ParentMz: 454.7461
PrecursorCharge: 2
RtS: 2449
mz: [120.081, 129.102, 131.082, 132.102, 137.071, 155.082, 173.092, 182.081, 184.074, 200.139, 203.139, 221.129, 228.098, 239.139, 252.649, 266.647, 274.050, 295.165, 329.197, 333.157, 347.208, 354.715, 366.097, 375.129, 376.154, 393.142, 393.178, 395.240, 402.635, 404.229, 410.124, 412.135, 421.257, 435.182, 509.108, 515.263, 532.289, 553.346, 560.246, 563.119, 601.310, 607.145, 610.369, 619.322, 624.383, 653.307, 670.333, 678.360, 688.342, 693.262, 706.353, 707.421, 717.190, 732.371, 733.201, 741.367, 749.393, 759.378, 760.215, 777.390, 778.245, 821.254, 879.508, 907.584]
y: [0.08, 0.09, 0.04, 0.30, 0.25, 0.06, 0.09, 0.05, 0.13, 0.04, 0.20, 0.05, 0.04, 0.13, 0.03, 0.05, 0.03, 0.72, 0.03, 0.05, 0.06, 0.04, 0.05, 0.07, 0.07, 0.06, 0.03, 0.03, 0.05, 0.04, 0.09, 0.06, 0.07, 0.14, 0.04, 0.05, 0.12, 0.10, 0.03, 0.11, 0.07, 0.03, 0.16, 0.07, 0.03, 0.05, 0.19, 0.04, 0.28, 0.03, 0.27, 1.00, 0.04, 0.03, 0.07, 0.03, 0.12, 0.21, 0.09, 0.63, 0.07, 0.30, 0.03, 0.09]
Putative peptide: KAFGQSSAL (99%)
Modifications: none
Monoisotopic mass: 907.4763 Da
Precursor mass error: +1.4 ppm
Share of listed intensity explained: 35%
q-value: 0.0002
From protein: Zinc finger protein 358 (ZNF358, Q9NW07)
Organism: Homo sapiens
Measured neutral mass: 907.478 Da
Peaks accounted for:
120.08,imm F
132.10,y(1)
200.14,b(2)
203.14,y(2)
266.65,b(5)²⁺
329.20,b(3)-H2O
333.16,int(FGQ)
347.21,b(3)
404.23,b(4)
515.26,b(5)-NH3
532.29,b(5)
601.31,b(6)-H2O
619.32,b(6)
678.36,a(7)
688.34,b(7)-H2O
706.35,b(7)
749.39,a(8)
759.38,b(8)-H2O
777.39,b(8)

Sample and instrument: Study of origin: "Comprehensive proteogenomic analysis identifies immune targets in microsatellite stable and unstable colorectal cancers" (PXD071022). Material from Homo sapiens was analysed. Conditions of this sample: material: primary tumor tissue (large intestine); clinical group: colorectal adenocarcinoma; extract: HLA class I peptides (W6/32 immunoprecipitation). Prep note: protease digestion skipped. The mass spectrometer used for acquisition was Orbitrap Ascend.